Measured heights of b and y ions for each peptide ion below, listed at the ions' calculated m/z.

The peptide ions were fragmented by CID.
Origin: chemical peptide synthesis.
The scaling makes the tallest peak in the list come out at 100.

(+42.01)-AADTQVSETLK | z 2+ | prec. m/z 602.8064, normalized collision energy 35
185.092 2 b2
260.197 6 y2
300.119 9 b3
361.245 30 y3
401.167 33 b4
402.727 3 y7^2
453.251 5 y8^2
490.287 44 y4
510.764 26 y9^2
529.225 27 b5
546.283 64 y10^2
577.319 100 y5
628.294 74 b6
676.388 59 y6
715.326 38 b7
804.446 27 y7
844.368 6 b8
905.494 17 y8
945.416 10 b9
1020.521 7 y9
1058.500 20 b10
1091.558 2 y10

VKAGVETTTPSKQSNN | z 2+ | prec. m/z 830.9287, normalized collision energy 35
299.208 2 b3
334.136 3 y3
356.229 3 b4
444.245 3 b9^2
455.298 4 b5
462.194 4 y4
584.340 8 b6
590.289 4 y5
664.364 10 b13^2
677.321 3 y6
685.388 6 b7
707.880 7 b14^2
717.347 4 y14^2
764.902 70 b15^2
774.374 100 y7
781.394 12 y15^2
786.436 22 b8
875.422 23 y8
887.483 48 b9
976.469 11 y9
984.536 2 b10
1071.568 5 b11
1077.517 21 y10
1199.663 19 b12
1206.560 18 y11
1305.628 3 y12
1327.722 9 b13
1362.650 9 y13
1414.754 2 b14
1433.687 13 y14

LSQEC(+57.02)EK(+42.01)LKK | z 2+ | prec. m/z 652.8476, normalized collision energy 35
201.123 1 b2
275.208 9 y2
329.182 3 b3
388.292 9 y3
424.239 3 y6^2
458.225 6 b4
459.205 2 b7^2
488.760 5 y7^2
552.790 24 y8^2
558.397 17 y4
579.795 2 b9^2
596.306 100 y9^2
618.255 3 b5
687.440 11 y5
747.298 4 b6
847.471 43 y6
917.403 13 b7
976.513 42 y7
1030.487 19 b8
1104.572 11 y8
1158.582 8 b9
1191.604 3 y9

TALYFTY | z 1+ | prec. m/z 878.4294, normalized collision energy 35
283.129 4 y2
286.176 4 b3
430.197 10 y3
449.239 13 b4
593.261 19 y4
596.308 43 b5
697.356 100 b6
706.345 10 y5

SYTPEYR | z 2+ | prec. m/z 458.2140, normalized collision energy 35
251.103 7 b2
333.166 3 y5^2
352.150 9 b3
449.203 100 b4
564.278 14 y4
665.325 16 y5

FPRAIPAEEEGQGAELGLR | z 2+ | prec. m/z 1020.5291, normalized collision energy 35
345.224 2 y3
401.230 5 b3
458.309 24 y4
472.267 6 b4
585.351 16 b5
587.351 1 y5
658.388 3 y6
679.831 1 y13^2
682.404 1 b6
691.839 2 b13^2
715.410 9 y7
727.357 2 b14^2
728.357 4 y14^2
753.441 5 b7
791.878 2 b15^2
820.418 2 y16^2
843.468 5 y8
848.420 2 b16^2
876.931 2 b17^2
882.483 41 b8
898.469 61 y17^2
900.490 63 y9
933.473 4 b18^2
946.995 11 y18^2
1011.526 88 b9
1029.532 18 y10
1140.568 45 b10
1158.575 41 y11
1197.590 8 b11
1287.618 6 y12
1325.648 10 b12
1358.655 5 y13
1382.670 3 b13
1453.707 7 b14
1455.707 100 y14
1568.792 10 y15
1582.750 43 b15
1639.829 31 y16
1695.834 8 b16
1752.855 5 b17
1865.939 14 b18

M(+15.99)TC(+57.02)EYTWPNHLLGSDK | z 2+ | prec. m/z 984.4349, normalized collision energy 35
349.172 8 y3
406.193 25 y4
409.121 8 b3
519.277 33 y5
538.164 12 b4
632.361 33 y6
701.227 17 b5
769.420 33 y7
802.275 21 b6
853.869 4 b14^2
860.393 33 y14^2
883.463 12 y8
910.917 17 y15^2
1166.595 100 y10
1267.643 71 y11
1336.509 8 b10
1430.706 33 y12
1449.593 21 b11
1559.749 8 y13
1562.677 33 b12
1619.698 4 b13

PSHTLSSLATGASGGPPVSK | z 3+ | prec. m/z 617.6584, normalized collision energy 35
234.145 5 y2
333.213 1 y3
355.677 1 b7^2
364.701 2 y8^2
400.219 3 y9^2
412.219 2 b8^2
423.199 1 b4
428.730 3 y10^2
430.266 3 y4
447.738 7 b9^2
479.254 9 y11^2
498.261 14 b10^2
514.772 2 y12^2
526.772 10 b11^2
527.319 27 y5
536.283 2 b5
562.291 30 b12^2
571.314 2 y13^2
584.340 30 y6
605.807 100 b13^2
623.315 2 b6
634.318 10 b14^2
641.362 52 y7
658.346 2 y15^2
662.828 21 b15^2
710.347 3 b7
711.355 2 b16^2
728.394 39 y8
759.881 1 b17^2
765.412 2 y17^2
799.431 9 y9
809.415 24 b18^2
823.431 3 b8
852.931 9 b19^2
856.452 13 y10
894.468 8 b9
957.500 6 y11
995.516 4 b10

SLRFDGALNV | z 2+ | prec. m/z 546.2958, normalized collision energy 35
232.129 20 y2
345.213 8 y3
357.224 5 b3
416.250 3 y4
430.735 9 b8^2
473.272 6 y5
487.756 100 b9^2
504.293 2 b4
588.299 1 y6
619.320 5 b5
676.341 2 b6
735.367 3 y7
747.378 21 b7
860.462 53 b8
891.468 3 y8
974.505 5 b9

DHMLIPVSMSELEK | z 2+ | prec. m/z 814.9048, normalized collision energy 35
253.093 1 b2
384.134 5 b3
497.218 14 b4
605.314 1 y5
610.302 33 b5
736.355 1 y6
757.391 4 y13^2
806.423 24 b7
823.387 2 y7
1019.508 100 y9
1132.592 19 y10
1245.676 10 y11
1376.716 7 y12

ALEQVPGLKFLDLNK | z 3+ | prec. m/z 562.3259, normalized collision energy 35
185.128 38 b2
314.171 15 b3
374.240 8 y3
489.267 8 y4
495.803 46 y8^2
541.298 15 b5
542.313 15 b10^2
572.840 100 y10^2
622.374 46 y11^2
686.403 92 y12^2
750.925 8 y13^2
807.467 8 y14^2

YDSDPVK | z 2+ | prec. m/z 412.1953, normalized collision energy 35
147.113 7 y1
279.098 54 b2
343.234 61 y3
366.130 5 b3
458.261 4 y4
481.157 29 b4
545.293 100 y5
660.320 30 y6
677.278 6 b6

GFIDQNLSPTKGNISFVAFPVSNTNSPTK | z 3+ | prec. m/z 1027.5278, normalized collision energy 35
345.213 2 y3
432.245 1 y4
522.770 5 y10^2
546.288 1 y5
596.304 4 y11^2
647.336 2 y6
675.310 1 b6
681.357 1 y13^2
743.388 2 b14^2
754.891 1 y14^2
761.379 6 y7
786.904 2 b15^2
788.394 3 b7
798.407 2 y15^2
848.411 11 y8
854.949 2 y16^2
860.439 7 b16^2
875.426 3 b8
909.973 18 b17^2
911.970 2 y17^2
940.481 2 y18^2
945.491 40 b18^2
947.479 6 y9
1004.529 2 y19^2
1019.026 3 b19^2
1044.532 100 y10
1067.552 3 b20^2
1103.579 7 y21^2
1117.086 5 b21^2
1147.095 8 y22^2
1160.602 3 b22^2
1191.600 40 y11
1201.621 2 b11
1203.637 2 y23^2
1217.624 2 b23^2
1258.643 1 b12
1260.658 2 y24^2
1262.638 25 y12
1268.148 2 b24^2
1324.688 2 y25^2
1361.706 8 y13
1485.770 3 b14
1508.774 2 y14
1572.802 1 b15
1595.806 2 y15
1719.870 1 b16
1889.976 1 b18